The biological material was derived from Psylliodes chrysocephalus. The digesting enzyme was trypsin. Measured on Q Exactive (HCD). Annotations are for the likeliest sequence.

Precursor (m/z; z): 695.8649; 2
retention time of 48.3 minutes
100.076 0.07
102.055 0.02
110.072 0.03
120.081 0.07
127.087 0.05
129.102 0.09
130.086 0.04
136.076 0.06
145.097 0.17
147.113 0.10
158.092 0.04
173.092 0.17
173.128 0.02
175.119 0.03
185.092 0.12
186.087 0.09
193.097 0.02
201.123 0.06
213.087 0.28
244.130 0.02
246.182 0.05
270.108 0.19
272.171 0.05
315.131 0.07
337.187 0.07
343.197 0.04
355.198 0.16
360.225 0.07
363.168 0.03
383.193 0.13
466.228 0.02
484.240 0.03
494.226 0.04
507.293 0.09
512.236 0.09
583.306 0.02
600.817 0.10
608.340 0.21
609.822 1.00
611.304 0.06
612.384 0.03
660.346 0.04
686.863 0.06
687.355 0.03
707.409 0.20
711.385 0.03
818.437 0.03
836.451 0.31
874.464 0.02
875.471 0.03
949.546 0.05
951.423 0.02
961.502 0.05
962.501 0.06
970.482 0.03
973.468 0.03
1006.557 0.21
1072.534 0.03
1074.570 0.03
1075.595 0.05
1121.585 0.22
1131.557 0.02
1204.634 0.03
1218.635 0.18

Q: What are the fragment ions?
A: 147.113 y1, 246.182 y2, 360.225 y3, 507.293 y4, 608.340 y5, 707.409 y6, 836.451 y7, 1006.557 y9, 1121.585 y10, 1218.635 y11, 609.822 y11^2+, 660.346 y12^2+, 173.092 b2, 129.102 y1-H2O, 130.086 y1-NH3, 343.197 y3-NH3, 818.437 y7-H2O, 600.817 y11-H2O^2+, 145.097 a2, 686.863 precursor-H2O^2+, 687.355 precursor-NH3^2+, 173.128 internal-VT-CO, 185.092 internal-PD-CO, 201.123 internal-VT, 213.087 internal-PD, 270.108 internal-PDG, 363.168 internal-TFN, 383.193 internal-PDGL, 512.236 internal-PDGLE, 611.304 internal-PDGLEV, 102.055 imm. E, 120.081 imm. F

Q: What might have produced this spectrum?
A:
- ATPDGLEVTFNVK 0.99